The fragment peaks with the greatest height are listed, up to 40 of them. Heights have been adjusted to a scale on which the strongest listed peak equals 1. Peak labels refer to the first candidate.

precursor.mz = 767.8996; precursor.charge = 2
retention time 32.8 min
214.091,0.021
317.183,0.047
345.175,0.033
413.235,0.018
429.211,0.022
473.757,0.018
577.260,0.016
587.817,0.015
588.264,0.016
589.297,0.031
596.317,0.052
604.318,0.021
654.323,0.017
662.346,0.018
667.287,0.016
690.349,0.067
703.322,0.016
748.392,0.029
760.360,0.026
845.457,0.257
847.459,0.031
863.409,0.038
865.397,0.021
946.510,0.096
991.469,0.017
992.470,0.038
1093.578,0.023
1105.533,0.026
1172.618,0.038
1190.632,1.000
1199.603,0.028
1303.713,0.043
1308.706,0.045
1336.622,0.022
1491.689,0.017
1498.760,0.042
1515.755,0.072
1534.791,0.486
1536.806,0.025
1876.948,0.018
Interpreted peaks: y7 (845.457), y8 (946.510), y8 2+ (473.757), y9 (1093.578), y10 (1190.632), y11 (1303.713), b4 (345.175), b6 (589.297), b7 (690.349), y10-H2O (1172.618), a4 (317.183), precursor (1534.791)
Hits:
1) SSGLPFTPSNLC(+71.04)IK, probability 35%

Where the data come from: The origin of the sample is Phytophthora nicotianae. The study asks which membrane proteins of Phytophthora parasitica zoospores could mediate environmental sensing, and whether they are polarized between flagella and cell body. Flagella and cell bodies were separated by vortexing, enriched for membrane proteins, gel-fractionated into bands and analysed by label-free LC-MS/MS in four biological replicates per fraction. Conditions of this sample: material: zoospore cell body membrane fraction; time: zoospore stage; medium: V8 liquid medium, then 2% water agar for 7 days, zoospores released in water; extract: membrane-enriched (Mem-PER), SDS-PAGE gel band in-gel tryptic digest. The proteins were cleaved with trypsin. Spectra from timsTOF Pro.